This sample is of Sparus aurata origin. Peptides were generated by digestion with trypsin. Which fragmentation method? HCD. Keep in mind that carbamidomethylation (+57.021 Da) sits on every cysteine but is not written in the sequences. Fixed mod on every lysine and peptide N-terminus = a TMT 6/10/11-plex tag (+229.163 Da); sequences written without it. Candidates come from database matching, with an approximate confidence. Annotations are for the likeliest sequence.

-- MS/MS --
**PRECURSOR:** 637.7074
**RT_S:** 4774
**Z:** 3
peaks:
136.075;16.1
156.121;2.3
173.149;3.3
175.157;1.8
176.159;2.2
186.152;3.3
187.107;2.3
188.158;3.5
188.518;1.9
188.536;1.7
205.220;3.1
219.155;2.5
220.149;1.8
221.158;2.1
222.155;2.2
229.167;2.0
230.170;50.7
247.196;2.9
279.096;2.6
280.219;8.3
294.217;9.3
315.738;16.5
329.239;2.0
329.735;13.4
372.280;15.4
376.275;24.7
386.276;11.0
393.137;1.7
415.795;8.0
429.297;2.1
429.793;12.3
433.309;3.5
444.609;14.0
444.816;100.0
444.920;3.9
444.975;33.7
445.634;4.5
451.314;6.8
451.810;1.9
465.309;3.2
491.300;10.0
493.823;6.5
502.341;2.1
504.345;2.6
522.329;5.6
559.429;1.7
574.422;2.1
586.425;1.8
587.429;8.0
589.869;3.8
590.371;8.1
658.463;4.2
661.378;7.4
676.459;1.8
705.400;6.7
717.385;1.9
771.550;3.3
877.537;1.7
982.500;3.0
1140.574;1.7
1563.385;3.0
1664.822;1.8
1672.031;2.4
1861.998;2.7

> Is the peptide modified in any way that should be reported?
The answer is no.

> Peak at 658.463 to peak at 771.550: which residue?
The gap is 113.087, which matches leucine or isoleucine (L/I), residue mass 113.084.

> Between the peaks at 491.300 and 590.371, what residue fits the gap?
Gap: 99.071 | Match: valine (V) | Residue mass: 99.068

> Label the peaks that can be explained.
* 376.275 = y1
* 491.300 = y2
* 590.371 = y3
* 705.400 = y4
* 982.500 = y7
* 1140.574 = y9
* 587.429 = b1
* 294.217 = b1 2+
* 658.463 = b2
* 329.735 = b2 2+
* 771.550 = b3
* 386.276 = b3 2+
* 429.793 = b4 2+
* 465.309 = b5 2+
* 493.823 = b6 2+
* 522.329 = b7 2+
* 661.378 = b9 2+
* 559.429 = a1
* 393.137 = internal GGYD
* 136.075 = immonium Y
* 230.170 = whole tag

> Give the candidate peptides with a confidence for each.
KALSAGGYDVDK (99%)

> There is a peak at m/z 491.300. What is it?
For m/z 491.300, the assignment is y2: the last 2 residues (DK), charge 1+.